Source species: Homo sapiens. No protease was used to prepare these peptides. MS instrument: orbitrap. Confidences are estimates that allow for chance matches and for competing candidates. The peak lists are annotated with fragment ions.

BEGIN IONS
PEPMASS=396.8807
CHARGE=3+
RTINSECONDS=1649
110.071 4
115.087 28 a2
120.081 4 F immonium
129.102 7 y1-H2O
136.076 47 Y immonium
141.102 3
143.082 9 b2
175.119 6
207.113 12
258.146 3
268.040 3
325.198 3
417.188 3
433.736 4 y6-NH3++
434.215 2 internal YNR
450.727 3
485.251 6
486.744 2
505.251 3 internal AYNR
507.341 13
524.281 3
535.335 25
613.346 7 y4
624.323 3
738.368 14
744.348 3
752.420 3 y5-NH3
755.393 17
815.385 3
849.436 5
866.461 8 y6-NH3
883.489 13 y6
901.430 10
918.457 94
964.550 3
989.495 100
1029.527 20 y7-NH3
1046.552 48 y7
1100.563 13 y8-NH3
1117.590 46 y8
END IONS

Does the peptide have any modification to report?
The answer is no.

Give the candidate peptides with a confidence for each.
AAYNRYFRK [99%]

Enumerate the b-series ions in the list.
b2.

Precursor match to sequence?
That is an error of +0.2 ppm, since the calculated m/z is 396.8806.

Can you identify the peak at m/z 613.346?
The annotation at m/z 613.346 is y4, which stands for the last 4 residues (YFRK), charge 1+.

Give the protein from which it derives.
Matrix Gla protein (MGP, P08493), residues 90 to 98.